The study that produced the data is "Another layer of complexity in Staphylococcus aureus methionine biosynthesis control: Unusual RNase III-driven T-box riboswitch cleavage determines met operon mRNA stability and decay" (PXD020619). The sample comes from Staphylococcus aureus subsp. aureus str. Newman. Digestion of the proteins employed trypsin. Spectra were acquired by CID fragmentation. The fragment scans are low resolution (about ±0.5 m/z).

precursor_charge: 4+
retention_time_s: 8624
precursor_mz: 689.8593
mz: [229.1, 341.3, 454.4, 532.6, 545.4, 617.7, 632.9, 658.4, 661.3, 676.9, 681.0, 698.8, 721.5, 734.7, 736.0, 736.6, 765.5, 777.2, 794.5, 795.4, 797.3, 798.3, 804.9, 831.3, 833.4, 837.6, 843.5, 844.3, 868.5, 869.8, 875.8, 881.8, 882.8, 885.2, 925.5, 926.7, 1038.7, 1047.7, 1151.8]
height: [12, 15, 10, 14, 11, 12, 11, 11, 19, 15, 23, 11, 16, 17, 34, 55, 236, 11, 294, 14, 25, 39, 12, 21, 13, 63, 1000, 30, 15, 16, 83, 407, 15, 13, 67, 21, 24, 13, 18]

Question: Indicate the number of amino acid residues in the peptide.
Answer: The peptide is 23 residues long.

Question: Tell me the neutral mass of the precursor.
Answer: 2755.408 Da, where the mass equals 4 times (m/z − 1.00728).

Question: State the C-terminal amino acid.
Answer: That is arginine (R).

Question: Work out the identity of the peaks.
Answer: 926.7 y15^2+ | 736.6 y18^3+ +ILE | 765.5 y19^3+ +S | 843.5 y21^3+ +FS | 881.8 y22^3+ +D | 1038.7 y17-H2O^2+ | 875.8 y14^2+ or y22-H2O^3+

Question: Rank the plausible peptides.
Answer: {"IDFSSILETFK(+8.01)DSLSQEQEVTR(+10.01)R(+10.01)": "99%"}

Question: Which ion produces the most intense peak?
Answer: m/z 843.5 corresponds to y21^3+, i.e. the last 21 residues (FSSILETFKDSLSQEQEVTRR), charge 3+.

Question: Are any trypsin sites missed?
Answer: No.

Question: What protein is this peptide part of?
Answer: Bacterial non-heme ferritin (ftnA, Q99SZ3), residues 78 to 100.